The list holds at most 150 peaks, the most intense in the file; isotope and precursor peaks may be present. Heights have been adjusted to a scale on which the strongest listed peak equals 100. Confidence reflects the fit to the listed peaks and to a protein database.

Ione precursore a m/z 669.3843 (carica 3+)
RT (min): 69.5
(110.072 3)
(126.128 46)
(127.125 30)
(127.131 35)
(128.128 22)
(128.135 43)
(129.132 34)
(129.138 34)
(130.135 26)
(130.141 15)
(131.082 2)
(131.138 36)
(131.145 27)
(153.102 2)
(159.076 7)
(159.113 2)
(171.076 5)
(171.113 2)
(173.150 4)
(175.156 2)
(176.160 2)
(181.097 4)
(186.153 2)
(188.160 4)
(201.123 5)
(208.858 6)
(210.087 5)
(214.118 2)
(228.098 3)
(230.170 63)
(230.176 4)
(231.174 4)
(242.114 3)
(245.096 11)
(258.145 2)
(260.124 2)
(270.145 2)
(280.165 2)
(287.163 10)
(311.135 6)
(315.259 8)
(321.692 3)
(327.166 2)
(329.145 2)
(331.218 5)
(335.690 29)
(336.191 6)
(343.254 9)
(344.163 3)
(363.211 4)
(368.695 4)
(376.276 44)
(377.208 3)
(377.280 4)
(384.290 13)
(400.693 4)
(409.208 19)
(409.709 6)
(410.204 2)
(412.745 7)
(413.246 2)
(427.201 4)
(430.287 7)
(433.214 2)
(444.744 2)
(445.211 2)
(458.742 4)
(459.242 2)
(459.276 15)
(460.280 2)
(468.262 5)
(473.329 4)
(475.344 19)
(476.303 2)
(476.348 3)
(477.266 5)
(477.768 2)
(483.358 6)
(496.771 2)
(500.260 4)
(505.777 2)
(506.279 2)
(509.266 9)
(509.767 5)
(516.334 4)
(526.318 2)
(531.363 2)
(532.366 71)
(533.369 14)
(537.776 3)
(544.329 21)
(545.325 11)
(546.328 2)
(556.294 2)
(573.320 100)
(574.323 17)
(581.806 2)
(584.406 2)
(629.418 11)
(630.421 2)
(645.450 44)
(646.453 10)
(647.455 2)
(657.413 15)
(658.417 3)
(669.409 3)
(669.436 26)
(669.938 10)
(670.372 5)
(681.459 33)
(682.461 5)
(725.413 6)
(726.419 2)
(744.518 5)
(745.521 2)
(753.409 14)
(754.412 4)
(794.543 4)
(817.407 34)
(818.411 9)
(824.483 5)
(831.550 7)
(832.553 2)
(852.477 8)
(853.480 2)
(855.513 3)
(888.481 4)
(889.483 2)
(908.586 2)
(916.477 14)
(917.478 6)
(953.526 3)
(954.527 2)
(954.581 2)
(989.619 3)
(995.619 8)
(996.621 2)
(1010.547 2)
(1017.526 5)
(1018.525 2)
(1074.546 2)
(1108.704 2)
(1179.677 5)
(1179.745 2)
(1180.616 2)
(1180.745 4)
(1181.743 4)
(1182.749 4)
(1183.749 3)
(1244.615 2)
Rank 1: (tmt)-TQNPM(ox)VTGTSVLGVK(tmt)
Match confidence: 99%
Modifications: a TMT 6/10/11-plex tag on the N-terminus, oxidation on M5 and a TMT 6/10/11-plex tag on K15
Formula: C81[13C]8H154N20[15N]2O27S
Mass error: +1.4 ppm
Intensity explained: 67%
Cleavages seen: 13 of 14
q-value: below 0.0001
Protein: Proteasome subunit beta type-4 (PSMB4, P28070)
Position in protein: 46-60
Species: Homo sapiens
Stretches of unproven order: P4-M5
Matched peaks:
mz,ion
126.128,reporter ion
127.125,reporter ion
127.131,reporter ion
128.128,reporter ion
128.135,reporter ion
129.132,reporter ion
129.138,reporter ion
130.135,reporter ion
130.141,reporter ion
131.082,internal TG-28
131.138,reporter ion
131.145,reporter ion
159.076,internal TG
171.113,internal LG
201.123,internal VT
230.170,tag ion
231.174,tag ion M+1
242.114,internal TGT-18
245.096,internal PM(ox)
258.145,internal VTG
260.124,internal TGT
331.218,b1
344.163,internal PM(ox)V
376.276,y1
377.280,y1 M+1
445.211,internal PM(ox)VT
459.276,b2
460.280,b2 M+1
475.344,y2
476.348,y2 M+1
532.366,y3
533.369,y3 M+1
545.325,a3
546.328,a3 M+1
556.294,b3-17
573.320,b3
574.323,b3 M+1
645.450,y4
646.453,y4 M+1
647.455,y4 M+2
744.518,y5
745.521,y5 M+1
753.409,b5-64
754.412,b5-64 M+1
817.407,b5
818.411,b5 M+1
831.550,y6
832.553,y6 M+1
852.477,b6-64
853.480,b6-64 M+1
888.481,a6
889.483,a6 M+1
916.477,b6
917.478,b6 M+1
953.526,b7-64
954.527,b7-64 M+1
989.619,y8
1010.547,b8-64
1017.526,b7
1018.525,b7 M+1
1074.546,b8
1244.615,b10-18

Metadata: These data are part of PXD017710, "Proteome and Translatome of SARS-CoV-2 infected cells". Sample from Homo sapiens. Conditions of this sample: run type: fraction series; material: cells; fraction: 7. Protease used: trypsin. Instrument: Q Exactive HF (fragmentation by HCD).